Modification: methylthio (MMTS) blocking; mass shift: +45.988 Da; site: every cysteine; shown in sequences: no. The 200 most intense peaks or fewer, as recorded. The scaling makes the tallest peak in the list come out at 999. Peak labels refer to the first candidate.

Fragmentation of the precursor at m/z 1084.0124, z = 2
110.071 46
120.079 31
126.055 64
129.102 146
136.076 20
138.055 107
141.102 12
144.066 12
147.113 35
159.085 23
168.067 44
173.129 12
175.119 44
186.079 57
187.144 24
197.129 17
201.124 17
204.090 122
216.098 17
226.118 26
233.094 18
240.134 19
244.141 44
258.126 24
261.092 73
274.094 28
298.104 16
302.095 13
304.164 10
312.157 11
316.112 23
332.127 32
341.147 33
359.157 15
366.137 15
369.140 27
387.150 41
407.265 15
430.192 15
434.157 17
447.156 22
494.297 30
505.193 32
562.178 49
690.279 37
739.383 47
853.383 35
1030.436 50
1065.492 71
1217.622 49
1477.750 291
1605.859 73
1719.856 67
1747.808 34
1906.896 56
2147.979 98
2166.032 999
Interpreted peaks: 1477.750 -> y13, 129.102 -> y1-H2O, 1605.859 -> y14, 261.092 -> b2, 1030.436 -> b9, 562.178 -> b5, 739.383 -> y13++, 690.279 -> b6, 147.113 -> y1, 341.147 -> PQD internal, 332.127 -> b3, 120.079 -> imm F, 494.297 -> y4, 316.112 -> EAD internal, 447.156 -> b4, 233.094 -> a2, 298.104 -> EAD-H2O internal, 407.265 -> y3, 430.192 -> ADDK internal, 359.157 -> DDK internal
Assignment: MEADDKPQDLSEKADSFIK, probability 90%
Modifications: none
Theoretical neutral mass: 2166.0151 Da
Mass error: -2.2 ppm
Share of listed intensity explained: 31%
Backbone bonds with an ion: 9 of 18
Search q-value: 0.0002
Observed mass: 2166.010 Da
Order taken from the database: M1-E2, P7-D9, L10-D15, F17-I18

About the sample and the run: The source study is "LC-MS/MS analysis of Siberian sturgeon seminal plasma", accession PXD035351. Material from Acipenser baerii was analysed. Cleavage enzyme: trypsin. Mass spectrometer used: Orbitrap Exploris 480.